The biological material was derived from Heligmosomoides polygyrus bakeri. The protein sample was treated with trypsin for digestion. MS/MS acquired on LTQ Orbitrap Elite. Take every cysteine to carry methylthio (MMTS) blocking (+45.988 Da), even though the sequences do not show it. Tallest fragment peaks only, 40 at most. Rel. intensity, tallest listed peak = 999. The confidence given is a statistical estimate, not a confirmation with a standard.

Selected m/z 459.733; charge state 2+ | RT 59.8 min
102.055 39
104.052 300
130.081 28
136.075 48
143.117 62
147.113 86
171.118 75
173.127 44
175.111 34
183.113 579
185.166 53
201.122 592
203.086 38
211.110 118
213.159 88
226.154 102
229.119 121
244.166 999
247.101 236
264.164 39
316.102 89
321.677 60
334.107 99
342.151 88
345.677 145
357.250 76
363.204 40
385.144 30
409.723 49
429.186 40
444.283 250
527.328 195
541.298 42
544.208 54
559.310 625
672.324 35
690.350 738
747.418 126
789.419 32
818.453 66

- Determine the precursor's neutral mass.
  It is 917.451 Da, since (m/z − 1.00728) × 2 gives that value.

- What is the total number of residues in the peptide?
  8 residues in total.

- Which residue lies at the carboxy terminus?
  That is lysine (K).

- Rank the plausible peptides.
  1) EVMDSLPK (confidence 99%)

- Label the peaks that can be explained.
  102.055 is a1, 104.052 is immonium M, 147.113 is y1, 201.122 is a2, 211.110 is b2-18, 226.154 is y2-18, 229.119 is b2, 244.166 is y2, 334.107 is internal MDS, 342.151 is b3-18, 345.677 is y6^2, 357.250 is y3, 444.283 is y4, 541.298 is y5-18, 544.208 is b5-18, 559.310 is y5, 690.350 is y6, 789.419 is y7